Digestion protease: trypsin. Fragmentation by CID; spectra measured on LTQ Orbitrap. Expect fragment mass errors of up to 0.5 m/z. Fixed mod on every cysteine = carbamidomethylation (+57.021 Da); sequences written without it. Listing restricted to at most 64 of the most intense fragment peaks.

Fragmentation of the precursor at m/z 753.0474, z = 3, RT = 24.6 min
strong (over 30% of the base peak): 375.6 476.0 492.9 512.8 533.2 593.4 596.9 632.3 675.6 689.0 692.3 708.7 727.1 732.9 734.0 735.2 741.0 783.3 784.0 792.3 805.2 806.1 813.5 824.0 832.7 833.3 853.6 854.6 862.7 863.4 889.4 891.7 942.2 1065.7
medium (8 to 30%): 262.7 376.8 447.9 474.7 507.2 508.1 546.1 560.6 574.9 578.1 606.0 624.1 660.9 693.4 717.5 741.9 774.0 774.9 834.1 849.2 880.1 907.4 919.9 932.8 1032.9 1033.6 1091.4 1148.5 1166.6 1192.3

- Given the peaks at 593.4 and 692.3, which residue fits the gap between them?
  Observed difference: 98.9. Matching residue: valine (V). Residue mass: 99.1.

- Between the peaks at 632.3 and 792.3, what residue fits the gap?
  The spacing comes out at 160.0. That corresponds to cysteine (C) with carbamidomethylation, residue mass 160.0.

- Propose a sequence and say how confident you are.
  DKHVIVIGGGDTGTDCVGTSIR (confidence 99%)

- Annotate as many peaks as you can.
  - 533.2: y5
- 632.3: y6
- 792.3: y7
- 907.4: y8
- 1065.7: y10
- 1166.6: y11
- 727.1: y15 2+
- 783.3: y16 2+
- 832.7: y17 2+
- 889.4: y18 2+
- 593.4: b5
- 692.3: b6
- 1091.4: b11
- 546.1: b11 2+
- 596.9: b12 2+
- 675.6: b14 2+
- 813.5: b16 2+
- 891.7: b18 2+
- 942.2: b19 2+
- 574.9: y11-H2O 2+
- 660.9: y13-H2O 2+
- 1032.9: b21-H2O 2+
- 862.7: b17 2+ or b8
- 693.4: b6 isotope

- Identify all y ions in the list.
  y5, y6, y7, y8, y10, y11, y15, y16, y17 and y18.

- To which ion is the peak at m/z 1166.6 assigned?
  The peak at m/z 1166.6 comes from y11, that is, the last 11 residues (TGTDCVGTSIR), charge 1+.

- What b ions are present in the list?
  b5, b6, b11, b12, b14, b16, b18 and b19.